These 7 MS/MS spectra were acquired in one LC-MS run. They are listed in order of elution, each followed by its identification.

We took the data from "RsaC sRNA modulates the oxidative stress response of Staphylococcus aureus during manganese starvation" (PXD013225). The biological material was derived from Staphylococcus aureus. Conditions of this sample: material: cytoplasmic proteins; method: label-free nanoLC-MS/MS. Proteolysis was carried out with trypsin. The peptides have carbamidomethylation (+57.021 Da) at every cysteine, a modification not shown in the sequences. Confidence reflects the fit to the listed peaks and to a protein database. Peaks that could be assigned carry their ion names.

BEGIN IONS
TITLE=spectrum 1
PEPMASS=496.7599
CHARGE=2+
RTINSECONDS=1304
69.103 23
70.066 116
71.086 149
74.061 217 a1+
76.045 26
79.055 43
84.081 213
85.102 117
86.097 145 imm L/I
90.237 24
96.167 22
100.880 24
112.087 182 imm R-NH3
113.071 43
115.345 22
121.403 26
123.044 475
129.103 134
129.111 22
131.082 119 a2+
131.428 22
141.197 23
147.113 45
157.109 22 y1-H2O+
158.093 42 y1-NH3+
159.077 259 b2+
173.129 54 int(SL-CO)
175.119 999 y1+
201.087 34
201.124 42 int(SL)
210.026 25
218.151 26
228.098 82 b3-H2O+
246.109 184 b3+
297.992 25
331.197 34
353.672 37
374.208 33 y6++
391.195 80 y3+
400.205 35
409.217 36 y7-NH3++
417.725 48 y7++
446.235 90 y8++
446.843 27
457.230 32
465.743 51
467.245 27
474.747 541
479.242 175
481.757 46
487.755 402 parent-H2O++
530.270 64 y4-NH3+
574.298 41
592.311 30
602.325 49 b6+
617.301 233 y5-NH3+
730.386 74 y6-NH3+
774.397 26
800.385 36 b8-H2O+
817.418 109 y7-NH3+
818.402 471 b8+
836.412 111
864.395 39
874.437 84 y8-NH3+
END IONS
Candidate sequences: {"TGSLSRTDR": "secure"}

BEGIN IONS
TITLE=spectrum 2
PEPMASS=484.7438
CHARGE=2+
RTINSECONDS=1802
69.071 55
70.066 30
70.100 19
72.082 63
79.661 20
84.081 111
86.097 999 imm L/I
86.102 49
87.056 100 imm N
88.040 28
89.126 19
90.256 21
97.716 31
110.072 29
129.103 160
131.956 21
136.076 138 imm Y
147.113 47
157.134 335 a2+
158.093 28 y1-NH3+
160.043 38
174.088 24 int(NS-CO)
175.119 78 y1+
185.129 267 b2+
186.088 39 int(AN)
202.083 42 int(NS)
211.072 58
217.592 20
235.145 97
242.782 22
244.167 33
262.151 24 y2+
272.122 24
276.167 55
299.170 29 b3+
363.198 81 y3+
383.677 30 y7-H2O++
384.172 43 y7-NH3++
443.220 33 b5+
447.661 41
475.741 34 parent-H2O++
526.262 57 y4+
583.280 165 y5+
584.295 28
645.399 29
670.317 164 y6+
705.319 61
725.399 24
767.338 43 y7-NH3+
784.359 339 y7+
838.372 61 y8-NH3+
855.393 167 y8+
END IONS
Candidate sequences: {"IANSGYTSR": "secure"}

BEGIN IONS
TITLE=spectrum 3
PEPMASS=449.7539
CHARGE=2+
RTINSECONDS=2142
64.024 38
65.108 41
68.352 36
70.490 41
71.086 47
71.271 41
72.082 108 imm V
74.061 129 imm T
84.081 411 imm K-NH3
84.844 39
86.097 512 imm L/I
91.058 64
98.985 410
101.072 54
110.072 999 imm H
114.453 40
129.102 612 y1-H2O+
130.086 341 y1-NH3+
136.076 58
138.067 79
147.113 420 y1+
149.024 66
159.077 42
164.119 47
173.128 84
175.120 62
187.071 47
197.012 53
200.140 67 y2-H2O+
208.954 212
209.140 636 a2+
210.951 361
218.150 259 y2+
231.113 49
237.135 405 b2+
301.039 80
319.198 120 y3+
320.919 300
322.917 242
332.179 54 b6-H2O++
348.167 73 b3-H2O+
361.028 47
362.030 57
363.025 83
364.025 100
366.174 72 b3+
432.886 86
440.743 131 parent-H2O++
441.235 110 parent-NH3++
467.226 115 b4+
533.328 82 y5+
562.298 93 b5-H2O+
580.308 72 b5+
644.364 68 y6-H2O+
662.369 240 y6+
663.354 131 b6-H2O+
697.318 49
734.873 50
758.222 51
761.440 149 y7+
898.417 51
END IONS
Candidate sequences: {"HVETLTAK": "secure"}

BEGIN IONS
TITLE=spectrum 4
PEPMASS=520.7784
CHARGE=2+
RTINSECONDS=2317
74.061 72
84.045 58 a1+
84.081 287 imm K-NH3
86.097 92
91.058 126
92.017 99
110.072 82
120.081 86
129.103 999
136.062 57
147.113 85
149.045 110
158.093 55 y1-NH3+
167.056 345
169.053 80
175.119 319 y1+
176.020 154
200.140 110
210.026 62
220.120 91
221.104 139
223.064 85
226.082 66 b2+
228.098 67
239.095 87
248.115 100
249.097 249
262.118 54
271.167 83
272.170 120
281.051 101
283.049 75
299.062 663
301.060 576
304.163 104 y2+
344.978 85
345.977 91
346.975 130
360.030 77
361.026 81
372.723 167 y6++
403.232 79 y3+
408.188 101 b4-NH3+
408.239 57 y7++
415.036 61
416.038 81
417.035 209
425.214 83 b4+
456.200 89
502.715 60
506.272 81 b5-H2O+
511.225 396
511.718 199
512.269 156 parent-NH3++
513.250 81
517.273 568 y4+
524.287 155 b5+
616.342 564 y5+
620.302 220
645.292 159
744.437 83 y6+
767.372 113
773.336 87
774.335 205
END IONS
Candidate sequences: {"(pyro)-QNAKVNVER": "secure"}

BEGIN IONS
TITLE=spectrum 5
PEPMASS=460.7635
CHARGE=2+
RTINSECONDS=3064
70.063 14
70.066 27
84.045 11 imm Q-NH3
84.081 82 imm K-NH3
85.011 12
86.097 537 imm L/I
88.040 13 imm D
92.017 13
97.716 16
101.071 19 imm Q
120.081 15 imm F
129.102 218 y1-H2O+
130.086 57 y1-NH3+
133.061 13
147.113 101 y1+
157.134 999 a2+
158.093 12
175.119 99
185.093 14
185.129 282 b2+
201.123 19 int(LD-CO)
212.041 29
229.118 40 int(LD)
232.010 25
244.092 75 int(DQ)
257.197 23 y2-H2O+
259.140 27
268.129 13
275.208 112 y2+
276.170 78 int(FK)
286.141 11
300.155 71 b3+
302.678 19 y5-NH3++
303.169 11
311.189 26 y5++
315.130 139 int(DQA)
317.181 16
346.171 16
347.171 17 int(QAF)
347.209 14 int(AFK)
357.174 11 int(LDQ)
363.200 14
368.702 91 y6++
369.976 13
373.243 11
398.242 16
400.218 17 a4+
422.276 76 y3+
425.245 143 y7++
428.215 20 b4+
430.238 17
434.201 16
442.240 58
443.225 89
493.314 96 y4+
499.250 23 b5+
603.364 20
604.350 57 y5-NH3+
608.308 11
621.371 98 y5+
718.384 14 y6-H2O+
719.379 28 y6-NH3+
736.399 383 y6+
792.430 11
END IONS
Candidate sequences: {"ALDQAFKK": "secure"}

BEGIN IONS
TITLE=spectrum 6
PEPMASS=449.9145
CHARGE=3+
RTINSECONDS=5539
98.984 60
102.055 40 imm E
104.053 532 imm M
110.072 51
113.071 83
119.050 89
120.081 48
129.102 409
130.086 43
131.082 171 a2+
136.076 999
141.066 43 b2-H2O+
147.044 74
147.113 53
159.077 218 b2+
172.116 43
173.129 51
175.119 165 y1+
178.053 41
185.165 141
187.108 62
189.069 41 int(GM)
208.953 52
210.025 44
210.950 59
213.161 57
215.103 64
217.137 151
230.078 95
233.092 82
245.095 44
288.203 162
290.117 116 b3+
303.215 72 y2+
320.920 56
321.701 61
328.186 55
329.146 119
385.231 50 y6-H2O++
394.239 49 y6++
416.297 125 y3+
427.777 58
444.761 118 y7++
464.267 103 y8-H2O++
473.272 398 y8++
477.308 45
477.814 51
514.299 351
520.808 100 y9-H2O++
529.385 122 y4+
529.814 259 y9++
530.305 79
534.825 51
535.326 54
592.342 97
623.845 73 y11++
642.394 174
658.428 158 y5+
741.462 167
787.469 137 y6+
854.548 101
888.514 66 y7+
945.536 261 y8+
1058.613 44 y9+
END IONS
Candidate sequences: {"TGMLGTEEIIKR": "secure"}
Likely also present: YNDVLVKPEIR (3+, m/z 449.25): 288.203 -> y2+, 514.299 -> y4+, 642.394 -> y5+, 741.462 -> y6+, 854.548 -> y7+

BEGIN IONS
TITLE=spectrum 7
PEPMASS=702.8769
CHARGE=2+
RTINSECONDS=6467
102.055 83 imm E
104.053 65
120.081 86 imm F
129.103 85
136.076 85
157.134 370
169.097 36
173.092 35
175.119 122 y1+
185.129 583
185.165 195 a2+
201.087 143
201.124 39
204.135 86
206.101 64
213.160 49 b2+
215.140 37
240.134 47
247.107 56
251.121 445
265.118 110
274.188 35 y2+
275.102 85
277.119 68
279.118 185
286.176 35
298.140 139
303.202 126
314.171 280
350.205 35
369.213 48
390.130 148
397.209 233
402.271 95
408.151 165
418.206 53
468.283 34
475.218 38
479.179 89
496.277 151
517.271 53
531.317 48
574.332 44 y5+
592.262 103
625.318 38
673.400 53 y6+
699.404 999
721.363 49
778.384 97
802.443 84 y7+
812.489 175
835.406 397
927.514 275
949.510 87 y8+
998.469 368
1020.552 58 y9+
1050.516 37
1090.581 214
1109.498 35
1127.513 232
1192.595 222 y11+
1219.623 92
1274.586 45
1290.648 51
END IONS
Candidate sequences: {"VIGDAFEVAQTVR": "probable"}
Likely also present: LAEYDIPAEVVGK (2+, m/z 702.37): 185.129 -> b2+, 204.135 -> y2+, 303.202 -> y3+, 314.171 -> b3+, 402.271 -> y4+, 531.317 -> y5+, 592.262 -> b5+, 699.404 -> y7+, 812.489 -> y8+, 927.514 -> y9+, 1090.581 -> y10+, 1219.623 -> y11+